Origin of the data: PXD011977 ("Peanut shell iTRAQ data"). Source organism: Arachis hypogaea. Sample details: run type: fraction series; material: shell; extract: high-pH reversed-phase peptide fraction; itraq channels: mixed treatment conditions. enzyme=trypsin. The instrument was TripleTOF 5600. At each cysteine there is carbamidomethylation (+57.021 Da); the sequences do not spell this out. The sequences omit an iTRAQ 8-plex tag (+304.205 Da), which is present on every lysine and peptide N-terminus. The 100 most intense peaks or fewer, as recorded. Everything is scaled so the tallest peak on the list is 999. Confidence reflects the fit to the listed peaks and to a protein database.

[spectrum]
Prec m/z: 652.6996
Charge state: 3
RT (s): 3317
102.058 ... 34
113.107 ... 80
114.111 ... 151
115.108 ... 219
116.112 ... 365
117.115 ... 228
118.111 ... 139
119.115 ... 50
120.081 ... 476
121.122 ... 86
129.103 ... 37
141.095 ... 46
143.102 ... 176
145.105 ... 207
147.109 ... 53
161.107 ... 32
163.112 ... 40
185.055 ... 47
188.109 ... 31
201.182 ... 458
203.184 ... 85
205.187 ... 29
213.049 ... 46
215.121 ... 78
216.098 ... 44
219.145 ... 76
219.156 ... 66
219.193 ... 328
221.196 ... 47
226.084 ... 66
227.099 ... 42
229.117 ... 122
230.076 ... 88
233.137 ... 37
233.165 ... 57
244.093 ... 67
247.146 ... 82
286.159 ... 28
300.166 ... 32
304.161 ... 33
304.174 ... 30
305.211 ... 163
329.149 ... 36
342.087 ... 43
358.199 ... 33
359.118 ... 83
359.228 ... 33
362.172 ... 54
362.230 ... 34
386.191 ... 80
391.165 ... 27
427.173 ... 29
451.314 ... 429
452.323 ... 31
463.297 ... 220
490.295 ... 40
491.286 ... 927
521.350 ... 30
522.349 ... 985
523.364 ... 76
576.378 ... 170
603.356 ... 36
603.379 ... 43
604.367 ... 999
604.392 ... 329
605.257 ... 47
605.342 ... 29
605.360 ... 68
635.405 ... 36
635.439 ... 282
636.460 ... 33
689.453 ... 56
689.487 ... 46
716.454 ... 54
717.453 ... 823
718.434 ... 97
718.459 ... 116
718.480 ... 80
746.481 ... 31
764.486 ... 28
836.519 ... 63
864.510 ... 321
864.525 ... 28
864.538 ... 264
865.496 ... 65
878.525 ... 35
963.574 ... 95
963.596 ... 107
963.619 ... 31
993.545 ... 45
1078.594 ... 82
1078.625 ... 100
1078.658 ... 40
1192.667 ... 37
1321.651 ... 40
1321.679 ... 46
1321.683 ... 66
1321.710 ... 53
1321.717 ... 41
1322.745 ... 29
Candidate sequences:
  GEILFSPGSEALK (prob. 0.95)
Calculated monoisotopic mass: 1955.1189 Da
Mass error: -21.4 ppm
Explained intensity: 46%
Bond coverage: 8 of 12
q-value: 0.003
Peptide ends: one end was not made by the enzyme
Interpreted peaks: b3+ (604.367), b2+ (491.286), b4+ (717.453), y1+ (451.314), tag reporter (116.112), b5+ (864.510), y3+ (635.439), tag reporter (117.115), tag reporter (115.108), a3+ (576.378), cleaved tag (305.211), tag reporter (114.111), tag reporter (118.111), b4+ isotope (718.459), tag reporter (121.122), tag reporter (113.107), b10+ (1321.683), a5+ (836.519), a4+ (689.453), tag reporter (119.115), b9+ (1192.667), int. SPGS (329.149), b1+ (362.230), y4-H2O+ (746.481), y4+ (764.486)